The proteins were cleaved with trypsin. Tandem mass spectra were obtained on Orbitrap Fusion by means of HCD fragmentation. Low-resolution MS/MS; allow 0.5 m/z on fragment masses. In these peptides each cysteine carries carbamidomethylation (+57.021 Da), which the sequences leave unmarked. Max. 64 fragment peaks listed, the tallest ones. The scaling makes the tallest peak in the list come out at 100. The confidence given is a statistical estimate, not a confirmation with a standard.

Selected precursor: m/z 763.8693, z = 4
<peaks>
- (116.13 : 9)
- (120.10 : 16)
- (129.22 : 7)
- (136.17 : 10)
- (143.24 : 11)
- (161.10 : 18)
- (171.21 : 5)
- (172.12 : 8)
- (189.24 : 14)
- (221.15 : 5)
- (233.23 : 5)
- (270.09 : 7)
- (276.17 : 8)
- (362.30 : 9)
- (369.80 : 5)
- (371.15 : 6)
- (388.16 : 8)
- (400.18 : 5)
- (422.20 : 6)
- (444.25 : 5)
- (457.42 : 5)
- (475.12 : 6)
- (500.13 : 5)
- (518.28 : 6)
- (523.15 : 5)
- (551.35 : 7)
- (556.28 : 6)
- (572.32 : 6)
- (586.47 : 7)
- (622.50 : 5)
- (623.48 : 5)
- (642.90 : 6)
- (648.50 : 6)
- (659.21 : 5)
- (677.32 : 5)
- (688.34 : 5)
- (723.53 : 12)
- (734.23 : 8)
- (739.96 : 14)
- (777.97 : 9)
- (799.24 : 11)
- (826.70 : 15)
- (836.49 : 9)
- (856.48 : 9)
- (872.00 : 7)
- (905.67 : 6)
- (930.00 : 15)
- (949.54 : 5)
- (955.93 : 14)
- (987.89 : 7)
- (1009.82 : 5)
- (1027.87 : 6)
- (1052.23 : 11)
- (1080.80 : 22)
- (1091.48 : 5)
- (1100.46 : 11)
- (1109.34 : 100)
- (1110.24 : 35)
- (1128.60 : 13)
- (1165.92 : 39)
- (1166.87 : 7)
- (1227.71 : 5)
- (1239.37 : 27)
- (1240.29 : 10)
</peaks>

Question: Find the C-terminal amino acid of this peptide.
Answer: It is lysine (K).

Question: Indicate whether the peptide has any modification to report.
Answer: None.

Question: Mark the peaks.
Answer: y3 at 422.20, y4 at 551.35, y5 at 622.50, y6 at 723.53, y9 at 1128.60, y10 at 1227.71, y13²⁺ at 799.24, y14²⁺ at 856.48, y15²⁺ at 930.00, y16²⁺ at 987.89, y17²⁺ at 1052.23, y18²⁺ at 1080.80, y19³⁺ at 739.96, y21²⁺ at 1239.37, y21³⁺ at 826.70, y25³⁺ at 955.93, b2 at 189.24, b5 at 475.12, b19²⁺ at 1027.87, y1-H2O at 129.22, b2-H2O at 171.21, b5-H2O at 457.42, a2 at 161.10, y6²⁺ or b7²⁺ at 362.30, y7 or b8 at 836.49, y19²⁺ or b20²⁺ at 1109.34, y20²⁺ or b21²⁺ at 1165.92, imm F at 120.10, imm Y at 136.17

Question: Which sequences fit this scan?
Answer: STNGDTFLGGEDFDNRVVEYLTAEFKK
Match confidence: 99%

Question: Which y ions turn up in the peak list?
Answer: y3, y4, y5, y6, y9, y10, y13, y14, y15, y16, y17, y18, y19, y21 and y25.

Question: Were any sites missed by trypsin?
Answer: Total missed: 2 (after R16 and K26).

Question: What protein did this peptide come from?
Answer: Chaperone protein DnaK (dnaK, A9W6R7), residues 215 to 241.

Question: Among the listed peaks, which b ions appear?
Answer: b2, b5 and b19.